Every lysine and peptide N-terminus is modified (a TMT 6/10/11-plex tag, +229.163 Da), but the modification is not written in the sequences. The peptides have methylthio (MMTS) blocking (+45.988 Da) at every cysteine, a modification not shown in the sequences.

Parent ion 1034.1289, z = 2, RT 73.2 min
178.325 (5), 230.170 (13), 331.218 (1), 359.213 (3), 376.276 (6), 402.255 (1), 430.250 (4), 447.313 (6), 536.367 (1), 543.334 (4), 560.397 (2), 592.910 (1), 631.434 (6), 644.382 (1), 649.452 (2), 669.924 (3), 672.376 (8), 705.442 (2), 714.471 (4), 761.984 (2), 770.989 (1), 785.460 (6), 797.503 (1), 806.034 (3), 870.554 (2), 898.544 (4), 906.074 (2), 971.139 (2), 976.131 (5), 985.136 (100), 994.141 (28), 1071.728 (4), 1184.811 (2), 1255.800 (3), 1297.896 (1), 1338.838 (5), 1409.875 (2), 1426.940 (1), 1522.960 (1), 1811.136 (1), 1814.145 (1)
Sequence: EALELLKT[Phospho]AIAK
Estimated probability: 99%
Modified residues: phosphorylation on T8
Precursor error: +3.5 ppm
Matched intensity: 82%
Cleavages seen: 11 of 11
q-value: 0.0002
Organism: Mus musculus
Neutral mass: 2066.243 Da
What each peak is:
230.17,cleaved tag
331.22,a1
359.21,b1
376.28,y1
402.26,a2
430.25,b2
447.31,y2
536.37,y6-H3PO4²⁺
543.33,b3
560.40,y3
592.91,y7-H3PO4²⁺
631.43,y4
644.38,a4
649.45,y8-H3PO4²⁺
669.92,b8-H3PO4²⁺
672.38,b4
705.44,b9-H3PO4²⁺
714.47,y5-H3PO4
761.98,b10-H3PO4²⁺
785.46,b5
797.50,b11-H3PO4²⁺
806.03,y11-H3PO4²⁺
870.55,a6
898.54,b6
985.14,p-H3PO4²⁺
1071.73,y6-H3PO4
1184.81,y7-H3PO4
1255.80,b7
1297.90,y8-H3PO4
1338.84,b8-H3PO4
1409.88,b9-H3PO4
1426.94,y9-H3PO4
1522.96,b10-H3PO4

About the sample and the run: Taxonomy: Mus musculus. Sample details: strain: C57BL/6J; material: quadriceps muscle; extract: TiO2 phosphopeptide enrichment (acetyl-lysine flow-through); sex: male; mixed groups: young, aged, aged + Corylin, pooled reference. The protein sample was treated with trypsin for digestion. Instrument for these spectra: Orbitrap Fusion Lumos.